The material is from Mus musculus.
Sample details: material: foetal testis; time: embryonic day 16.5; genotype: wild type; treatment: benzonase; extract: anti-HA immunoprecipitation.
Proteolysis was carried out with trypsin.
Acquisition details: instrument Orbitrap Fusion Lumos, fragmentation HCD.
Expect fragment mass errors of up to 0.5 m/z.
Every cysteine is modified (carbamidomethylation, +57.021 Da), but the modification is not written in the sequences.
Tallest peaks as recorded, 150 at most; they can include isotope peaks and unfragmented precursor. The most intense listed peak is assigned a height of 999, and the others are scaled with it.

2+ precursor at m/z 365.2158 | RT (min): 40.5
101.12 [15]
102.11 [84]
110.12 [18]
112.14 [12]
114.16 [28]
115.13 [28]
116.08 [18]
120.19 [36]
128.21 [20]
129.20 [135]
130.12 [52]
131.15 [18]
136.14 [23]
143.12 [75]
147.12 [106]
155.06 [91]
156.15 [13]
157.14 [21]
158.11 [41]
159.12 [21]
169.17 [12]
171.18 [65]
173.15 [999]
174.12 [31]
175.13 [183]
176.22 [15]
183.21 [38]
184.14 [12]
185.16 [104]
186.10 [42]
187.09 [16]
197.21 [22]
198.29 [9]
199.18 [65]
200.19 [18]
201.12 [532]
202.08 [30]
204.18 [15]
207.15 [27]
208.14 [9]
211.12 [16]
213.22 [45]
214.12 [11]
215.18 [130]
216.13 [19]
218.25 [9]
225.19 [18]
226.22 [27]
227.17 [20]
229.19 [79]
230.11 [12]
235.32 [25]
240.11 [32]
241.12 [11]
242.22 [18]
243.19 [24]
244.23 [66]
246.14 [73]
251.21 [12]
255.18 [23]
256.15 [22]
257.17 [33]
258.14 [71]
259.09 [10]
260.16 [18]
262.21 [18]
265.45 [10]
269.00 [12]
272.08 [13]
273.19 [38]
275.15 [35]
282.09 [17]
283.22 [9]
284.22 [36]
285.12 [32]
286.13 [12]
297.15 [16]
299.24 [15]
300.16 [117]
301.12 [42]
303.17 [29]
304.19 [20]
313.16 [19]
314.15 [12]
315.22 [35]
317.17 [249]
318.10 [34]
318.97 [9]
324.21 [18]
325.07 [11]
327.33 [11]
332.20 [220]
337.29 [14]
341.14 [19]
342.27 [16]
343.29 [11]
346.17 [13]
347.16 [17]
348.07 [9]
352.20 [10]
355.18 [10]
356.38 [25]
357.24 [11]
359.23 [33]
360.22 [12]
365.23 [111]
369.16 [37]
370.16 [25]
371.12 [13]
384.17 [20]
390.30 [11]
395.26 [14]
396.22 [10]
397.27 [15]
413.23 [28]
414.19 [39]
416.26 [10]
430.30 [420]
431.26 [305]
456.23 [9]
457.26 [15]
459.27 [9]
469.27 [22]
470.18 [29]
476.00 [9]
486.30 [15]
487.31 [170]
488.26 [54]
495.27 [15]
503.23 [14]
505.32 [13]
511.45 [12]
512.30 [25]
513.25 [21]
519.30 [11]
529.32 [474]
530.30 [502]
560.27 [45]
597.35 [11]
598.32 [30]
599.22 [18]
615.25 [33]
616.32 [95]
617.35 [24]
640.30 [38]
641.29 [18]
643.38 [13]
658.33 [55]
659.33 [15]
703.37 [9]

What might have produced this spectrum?
1. AEVLAAR (confidence 99%)

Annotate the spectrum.
175.13	y1
246.14	y2
317.17	y3
430.30	y4
529.32	y5
658.33	y6
201.12	b2
300.16	b3
157.14	y1-H2O
158.11	y1-NH3
512.30	y5-NH3
173.15	a2
659.33	y6 M+1